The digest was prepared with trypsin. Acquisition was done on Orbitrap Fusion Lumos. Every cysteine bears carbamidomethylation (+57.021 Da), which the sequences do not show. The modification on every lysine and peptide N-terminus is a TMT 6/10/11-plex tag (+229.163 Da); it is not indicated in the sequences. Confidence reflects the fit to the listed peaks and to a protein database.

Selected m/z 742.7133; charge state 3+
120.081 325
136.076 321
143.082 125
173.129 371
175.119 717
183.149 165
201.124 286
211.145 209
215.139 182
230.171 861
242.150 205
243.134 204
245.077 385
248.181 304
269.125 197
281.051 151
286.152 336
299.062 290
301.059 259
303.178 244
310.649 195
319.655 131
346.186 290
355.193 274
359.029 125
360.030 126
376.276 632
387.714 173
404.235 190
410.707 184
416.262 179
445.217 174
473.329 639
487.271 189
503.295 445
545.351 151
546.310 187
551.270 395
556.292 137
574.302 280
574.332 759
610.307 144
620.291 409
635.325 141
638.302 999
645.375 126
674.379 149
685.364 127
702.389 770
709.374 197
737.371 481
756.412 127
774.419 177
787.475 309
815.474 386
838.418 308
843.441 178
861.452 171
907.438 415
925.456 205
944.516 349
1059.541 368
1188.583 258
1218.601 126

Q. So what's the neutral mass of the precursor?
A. 2225.118 Da, found by subtracting 1.00728 from the m/z and multiplying the difference by 3.

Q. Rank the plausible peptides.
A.
1) SSM(+15.99)SVTSLEDELQASIQR - confident, 99%

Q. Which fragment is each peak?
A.
- internal VT-CO, 173.129
- y1, 175.119
- internal VT, 201.124
- internal LE-CO, 215.139
- cleaved tag, 230.171
- internal LQ, 242.150
- internal LE, 243.134
- internal ED, 245.077
- y2-NH3, 286.152
- y2, 303.178
- b2, 404.235
- y3, 416.262
- b3-CH4SO, 487.271
- y4, 503.295
- b3, 551.270
- b4-CH4SO, 574.302
- y5, 574.332
- a4, 610.307
- b4-H2O, 620.291
- b4, 638.302
- y6-NH3, 685.364
- y6, 702.389
- a5, 709.374
- b5, 737.371
- b6-CH4SO, 774.419
- y7, 815.474
- b6, 838.418
- b7-CH4SO, 861.452
- b7-H2O, 907.438
- b7, 925.456
- y8, 944.516
- y9, 1059.541
- y10, 1188.583
- b10-CH4SO, 1218.601

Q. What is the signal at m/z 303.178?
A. m/z 303.178 is labelled y2, which refers to the last 2 residues (QR), charge 1+.

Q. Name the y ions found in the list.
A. y1, y2, y3, y4, y5, y6, y7, y8, y9 and y10.

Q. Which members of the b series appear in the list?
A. b2, b3, b4, b5, b6 and b7.

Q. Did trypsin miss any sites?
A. None present.